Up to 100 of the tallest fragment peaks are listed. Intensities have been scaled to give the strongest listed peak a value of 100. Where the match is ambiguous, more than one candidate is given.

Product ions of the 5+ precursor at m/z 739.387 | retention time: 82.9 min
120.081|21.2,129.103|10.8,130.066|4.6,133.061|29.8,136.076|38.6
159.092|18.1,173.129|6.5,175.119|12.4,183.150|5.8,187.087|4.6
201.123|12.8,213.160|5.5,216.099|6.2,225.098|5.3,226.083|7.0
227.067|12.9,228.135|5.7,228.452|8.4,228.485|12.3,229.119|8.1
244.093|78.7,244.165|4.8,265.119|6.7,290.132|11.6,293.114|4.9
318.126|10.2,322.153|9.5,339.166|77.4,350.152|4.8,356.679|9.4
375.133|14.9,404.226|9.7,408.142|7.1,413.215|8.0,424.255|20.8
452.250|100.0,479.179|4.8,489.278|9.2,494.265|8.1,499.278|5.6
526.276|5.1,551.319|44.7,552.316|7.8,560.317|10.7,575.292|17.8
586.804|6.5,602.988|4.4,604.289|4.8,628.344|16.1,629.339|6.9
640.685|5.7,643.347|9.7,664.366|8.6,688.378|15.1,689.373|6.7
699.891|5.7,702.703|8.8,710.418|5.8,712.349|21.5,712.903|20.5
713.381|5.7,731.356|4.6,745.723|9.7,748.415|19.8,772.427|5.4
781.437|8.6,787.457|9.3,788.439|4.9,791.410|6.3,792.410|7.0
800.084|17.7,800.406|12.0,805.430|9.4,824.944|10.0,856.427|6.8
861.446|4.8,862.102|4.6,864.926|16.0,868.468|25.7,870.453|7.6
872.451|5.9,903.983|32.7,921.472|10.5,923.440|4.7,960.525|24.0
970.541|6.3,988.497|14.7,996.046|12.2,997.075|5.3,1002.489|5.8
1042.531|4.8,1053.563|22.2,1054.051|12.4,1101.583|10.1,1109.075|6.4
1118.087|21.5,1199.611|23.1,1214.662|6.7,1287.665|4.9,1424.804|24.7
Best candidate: M[+15.9949]LNLKDYHRPSVEEILENPLIADLVADEQRR
How sure: 90%
PTMs: oxidation on M1
Molecular formula: C160H262N46O52S
Explained intensity: 15%
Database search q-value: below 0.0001
What each peak is: 136.076 imm(Y), 175.119 y1, 424.255 b4-CH4SO, 499.278 y13^3, 586.804 y10^2, 643.347 y11^2, 699.891 y12^2, 748.415 y13^2, 791.410 b13-H2O^2, 800.406 b13^2, 805.430 y14^2, 856.427 y7-NH3, 861.446 y15-NH3^2, 864.926 b14^2, 921.472 b15^2, 1042.531 b17^2, 1101.583 y9, 1287.665 b22-H2O^2
Looks chimeric with: DQMWYEDALASSHPIILYLHGNAGTR/4 at m/z 740.36, with 244.093 b2, 375.133 b3, 404.226 y4, 575.292 y6, 712.349 y7, 988.497 y9, 1214.662 y11, 1424.804 y13

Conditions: The material is from Homo sapiens. Sample conditions: strain: HEK-293T; material: nuclear extract; extract: mNeonGreen-Trap immunoprecipitation. Protein cleavage by trypsin. Spectra were acquired by HCD fragmentation; the instrument was Orbitrap Exploris 480.